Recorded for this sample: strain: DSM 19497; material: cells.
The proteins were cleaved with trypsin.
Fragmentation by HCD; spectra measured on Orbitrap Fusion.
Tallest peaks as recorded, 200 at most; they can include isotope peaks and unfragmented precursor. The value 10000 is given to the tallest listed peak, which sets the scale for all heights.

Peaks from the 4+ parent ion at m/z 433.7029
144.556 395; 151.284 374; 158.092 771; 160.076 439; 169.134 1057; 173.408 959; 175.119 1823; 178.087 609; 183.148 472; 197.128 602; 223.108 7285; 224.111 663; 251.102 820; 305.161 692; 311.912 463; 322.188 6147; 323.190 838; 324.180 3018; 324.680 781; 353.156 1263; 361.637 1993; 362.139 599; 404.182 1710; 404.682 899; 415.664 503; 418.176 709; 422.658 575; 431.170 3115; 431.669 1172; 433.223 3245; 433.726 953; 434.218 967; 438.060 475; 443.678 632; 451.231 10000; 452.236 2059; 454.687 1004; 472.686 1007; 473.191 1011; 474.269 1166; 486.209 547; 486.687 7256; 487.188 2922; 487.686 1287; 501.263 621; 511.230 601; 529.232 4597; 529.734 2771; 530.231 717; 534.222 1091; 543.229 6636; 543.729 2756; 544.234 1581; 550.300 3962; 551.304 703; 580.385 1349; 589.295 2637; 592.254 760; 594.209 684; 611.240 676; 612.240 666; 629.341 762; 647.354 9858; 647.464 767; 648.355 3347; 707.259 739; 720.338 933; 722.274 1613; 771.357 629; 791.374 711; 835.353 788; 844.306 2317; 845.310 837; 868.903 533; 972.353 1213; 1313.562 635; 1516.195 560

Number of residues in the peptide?
14 residues.

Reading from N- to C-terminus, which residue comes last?
The residue is arginine (R).

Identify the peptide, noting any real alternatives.
SYDM[Oxidation]GHHQLPVEFR, confident, 99%

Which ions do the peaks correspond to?
y1-NH3 158.092
PV-CO internal 169.134
y1 175.119
PV internal 197.128
a2 223.108
a2 isotope 224.111
b2 251.102
y2-NH3 305.161
y2 322.188
y2 isotope 323.190
y5 2+ 324.180
y5 2+ isotope 324.680
b7 2+ 422.658
y3-H2O 433.223
y3 451.231
y3 isotope 452.236
b8 2+ 486.687
b8 2+ isotope 487.188
b8 2+ 2nd isotope 487.686
b9-H2O 2+ 534.222
b9 2+ 543.229
b9 2+ isotope 543.729
b9 2+ 2nd isotope 544.234
y4 550.300
y4 isotope 551.304
y5-H2O 629.341
y5 647.354
y5 isotope 648.355
b7 844.306
b7 isotope 845.310

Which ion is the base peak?
That peak, m/z 451.231, is y3: the last 3 residues (EFR), charge 1+.